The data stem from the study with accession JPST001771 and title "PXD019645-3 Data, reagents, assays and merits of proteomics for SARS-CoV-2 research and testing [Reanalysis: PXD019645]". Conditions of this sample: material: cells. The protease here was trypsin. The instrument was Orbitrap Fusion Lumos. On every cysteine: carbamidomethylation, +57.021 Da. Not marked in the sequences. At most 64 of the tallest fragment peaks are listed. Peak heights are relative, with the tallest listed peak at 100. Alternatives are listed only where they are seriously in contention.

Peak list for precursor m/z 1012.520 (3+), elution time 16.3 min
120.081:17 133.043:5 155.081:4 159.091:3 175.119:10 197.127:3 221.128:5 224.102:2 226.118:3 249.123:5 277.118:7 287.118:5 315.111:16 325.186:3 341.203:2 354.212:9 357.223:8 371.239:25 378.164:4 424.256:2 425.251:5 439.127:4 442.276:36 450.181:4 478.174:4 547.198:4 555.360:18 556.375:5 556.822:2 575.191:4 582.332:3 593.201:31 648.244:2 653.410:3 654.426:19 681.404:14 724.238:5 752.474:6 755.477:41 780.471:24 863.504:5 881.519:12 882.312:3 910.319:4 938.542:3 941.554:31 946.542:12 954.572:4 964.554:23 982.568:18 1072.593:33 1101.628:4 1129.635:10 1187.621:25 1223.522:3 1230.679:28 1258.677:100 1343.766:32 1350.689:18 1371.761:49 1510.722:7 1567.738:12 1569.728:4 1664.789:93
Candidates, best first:
1. SIRPQVVTTFELPGCYDMWTVIAPVR - 0.99
Mods: only the fixed ones
Elemental formula: C138H215N35O38S2
Theoretical neutral mass: 3034.5409 Da
Bonds covered: 21 of 25
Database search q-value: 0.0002
Neutral mass: 3034.538 Da
Peak identities:
120.081 17 immonium F
133.043 5 immonium C(cam)
155.081 4 int PG
159.091 3 immonium W
175.119 10 y1
197.127 3 int PV
221.128 5 int TF-28
224.102 2 n/a
226.118 3 int PQ
249.123 5 int TF
277.118 7 int FE
287.118 5 n/a
315.111 16 int PGC
325.186 3 int PQV
341.203 2 b6^2
354.212 9 y3-17
357.223 8 b3
371.239 25 y3
378.164 4 int TFE
424.256 2 int PQVV
425.251 5 y4-17
439.127 4 int CYD
442.276 36 y4
450.181 4 n/a
478.174 4 int PGCY
547.198 4 n/a
555.360 18 y5
556.375 5 n/a
556.822 2 n/a
575.191 4 n/a
582.332 3 b5
593.201 31 int PGCYD
648.244 2 n/a
653.410 3 a6
654.426 19 y6
681.404 14 b6
724.238 5 int PGCYDM
752.474 6 a7
755.477 41 y7
780.471 24 b7
863.504 5 b8-18
881.519 12 b8
882.312 3 n/a
910.319 4 n/a
938.542 3 n/a
941.554 31 y8
946.542 12 n/a
954.572 4 a9
964.554 23 b9-18
982.568 18 b9
1072.593 33 y9
1101.628 4 n/a
1129.635 10 b10
1187.621 25 y10
1223.522 3 n/a
1230.679 28 a11
1258.677 100 b11
1343.766 32 a12
1350.689 18 y11
1371.761 49 b12
1510.722 7 y12
1567.738 12 y13
1569.728 4 n/a
1664.789 93 y14